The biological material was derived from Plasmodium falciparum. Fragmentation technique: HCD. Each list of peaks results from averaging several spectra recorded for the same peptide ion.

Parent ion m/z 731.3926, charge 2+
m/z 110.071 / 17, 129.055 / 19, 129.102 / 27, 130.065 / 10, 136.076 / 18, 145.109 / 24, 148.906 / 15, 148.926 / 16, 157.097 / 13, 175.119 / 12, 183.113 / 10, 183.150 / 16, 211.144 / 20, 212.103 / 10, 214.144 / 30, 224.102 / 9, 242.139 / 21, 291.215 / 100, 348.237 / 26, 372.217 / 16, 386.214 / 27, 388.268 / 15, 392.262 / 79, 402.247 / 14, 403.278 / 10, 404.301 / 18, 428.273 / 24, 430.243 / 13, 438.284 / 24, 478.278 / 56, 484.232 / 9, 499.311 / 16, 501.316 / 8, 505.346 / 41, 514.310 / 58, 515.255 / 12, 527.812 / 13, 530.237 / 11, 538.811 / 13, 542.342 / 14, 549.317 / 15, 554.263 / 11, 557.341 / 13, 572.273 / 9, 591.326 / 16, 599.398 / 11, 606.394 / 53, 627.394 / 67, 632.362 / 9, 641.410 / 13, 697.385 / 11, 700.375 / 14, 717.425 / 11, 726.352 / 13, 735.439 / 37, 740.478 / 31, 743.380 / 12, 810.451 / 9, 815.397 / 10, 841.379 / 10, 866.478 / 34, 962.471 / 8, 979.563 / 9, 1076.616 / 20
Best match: [+144.1021]-LAQGLLY[+79.9663]MGK[+144.1021]
Assignment confidence: 99%
Modifications: an iTRAQ 4-plex tag on the N-terminus, phosphorylation on Y7 and an iTRAQ 4-plex tag on K10
Stretches of unproven order: L1-G4, Y7-M8
Marked peaks: 291.215 y1 +K[+144.1021] | 348.237 y2 +G | 514.310 b4 | 627.394 b5 +L | 740.478 b6 +L | 599.398 a5 | 136.076 imm(Y) | 145.109 whole tag